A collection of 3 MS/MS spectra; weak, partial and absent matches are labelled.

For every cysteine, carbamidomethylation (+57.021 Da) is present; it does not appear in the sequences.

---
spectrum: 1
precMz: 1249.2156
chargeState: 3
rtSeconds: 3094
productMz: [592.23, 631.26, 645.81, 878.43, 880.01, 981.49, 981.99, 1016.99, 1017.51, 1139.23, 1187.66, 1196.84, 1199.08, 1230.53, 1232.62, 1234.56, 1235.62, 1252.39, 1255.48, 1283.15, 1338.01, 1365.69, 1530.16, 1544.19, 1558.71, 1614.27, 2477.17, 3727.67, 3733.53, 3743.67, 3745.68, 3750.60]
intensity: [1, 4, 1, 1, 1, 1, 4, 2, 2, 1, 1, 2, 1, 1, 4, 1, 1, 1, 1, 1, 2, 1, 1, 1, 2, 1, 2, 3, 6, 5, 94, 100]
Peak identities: [(981.49, "y20++"), (1016.99, "y21++"), (1232.62, "y26++"), (631.26, "b6"), (3745.68, "p")]
Peptide candidates:
  DDATVEGCDGYVASTTAAPAPAPAPAPAPM[+15.9949]PAAM[+15.9949]TDKK 0.60

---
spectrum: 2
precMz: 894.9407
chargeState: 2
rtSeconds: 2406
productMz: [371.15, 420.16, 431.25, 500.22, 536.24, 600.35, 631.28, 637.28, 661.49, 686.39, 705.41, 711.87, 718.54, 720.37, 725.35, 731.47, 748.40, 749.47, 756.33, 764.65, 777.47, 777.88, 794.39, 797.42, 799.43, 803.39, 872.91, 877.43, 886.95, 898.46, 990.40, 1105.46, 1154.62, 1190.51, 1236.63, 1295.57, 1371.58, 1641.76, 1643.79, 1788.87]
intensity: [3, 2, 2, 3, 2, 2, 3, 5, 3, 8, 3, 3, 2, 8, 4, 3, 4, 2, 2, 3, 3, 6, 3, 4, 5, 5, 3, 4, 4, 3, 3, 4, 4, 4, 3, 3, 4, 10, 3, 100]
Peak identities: [(431.25, "y4"), (686.39, "y7"), (720.37, "y14++"), (777.88, "y15++"), (1641.76, "y16"), (536.24, "b5"), (637.28, "b6"), (990.40, "b9"), (1190.51, "b11"), (1236.63, "y12-NH3"), (711.87, "y14-NH3++"), (756.33, "b15-H2O++")]
Peptide candidates:
  FSDSVTTDHISPAGNIK 0.99
Backbone bonds with an ion: 9 of 16

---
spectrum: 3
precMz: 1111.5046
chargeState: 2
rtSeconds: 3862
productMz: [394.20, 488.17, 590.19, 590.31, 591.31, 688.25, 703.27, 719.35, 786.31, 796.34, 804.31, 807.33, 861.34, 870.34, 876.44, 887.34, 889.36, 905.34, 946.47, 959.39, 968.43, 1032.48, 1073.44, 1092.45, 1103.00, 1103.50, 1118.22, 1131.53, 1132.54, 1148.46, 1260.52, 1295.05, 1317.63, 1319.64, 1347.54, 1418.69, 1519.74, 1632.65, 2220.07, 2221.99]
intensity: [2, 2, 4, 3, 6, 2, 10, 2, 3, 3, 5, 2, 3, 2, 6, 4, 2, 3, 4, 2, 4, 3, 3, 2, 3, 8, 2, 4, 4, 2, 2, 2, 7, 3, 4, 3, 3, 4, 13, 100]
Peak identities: [(590.31, "y6"), (719.35, "y7"), (946.47, "y10"), (1131.53, "y12"), (1317.63, "y13"), (1418.69, "y14"), (1519.74, "y15"), (590.19, "b6"), (703.27, "b7"), (804.31, "b8"), (905.34, "b9"), (1148.46, "b11"), (1347.54, "b13"), (1632.65, "b16"), (786.31, "b8-H2O"), (887.34, "b9-H2O"), (1073.44, "b10-H2O"), (1103.00, "p-NH3++"), (2221.99, "p"), (1132.54, "y12 isotope")]
Peptide candidates:
  CGGAEDITTWGQAGVEGSLADK 0.90
Backbone bonds with an ion: 10 of 21

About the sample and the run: Digestion of the proteins employed trypsin. Analysis was carried out on timsTOF Pro.